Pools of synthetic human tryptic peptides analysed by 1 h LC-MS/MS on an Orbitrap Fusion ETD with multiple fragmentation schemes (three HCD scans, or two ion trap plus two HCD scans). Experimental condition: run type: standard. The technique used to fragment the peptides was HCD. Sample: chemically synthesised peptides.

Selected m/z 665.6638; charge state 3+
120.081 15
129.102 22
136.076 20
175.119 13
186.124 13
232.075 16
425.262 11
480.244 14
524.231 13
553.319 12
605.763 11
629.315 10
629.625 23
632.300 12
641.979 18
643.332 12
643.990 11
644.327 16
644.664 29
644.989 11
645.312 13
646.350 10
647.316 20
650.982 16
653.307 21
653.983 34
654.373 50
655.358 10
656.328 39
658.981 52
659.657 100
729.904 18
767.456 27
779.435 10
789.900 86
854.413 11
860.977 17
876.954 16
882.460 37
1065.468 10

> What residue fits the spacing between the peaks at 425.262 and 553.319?
The spacing comes out at 128.057. That corresponds to glutamine (Q), residue mass 128.059.

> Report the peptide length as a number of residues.
A total of 17 residues.

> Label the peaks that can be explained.
175.119 -> y1; 425.262 -> y3; 553.319 -> y4; 654.373 -> y5; 767.456 -> y6; 789.900 -> y13++; 882.460 -> y15++; 232.075 -> b2; 1065.468 -> b10; 524.231 -> b10-H2O++; 605.763 -> b11-H2O++; 659.657 -> parent-H2O+++; 186.124 -> internal-GK; 120.081 -> imm(F); 136.076 -> imm(Y)

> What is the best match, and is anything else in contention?
AC(cam)GKPFTESSYLTQHLR
Match probability: 0.99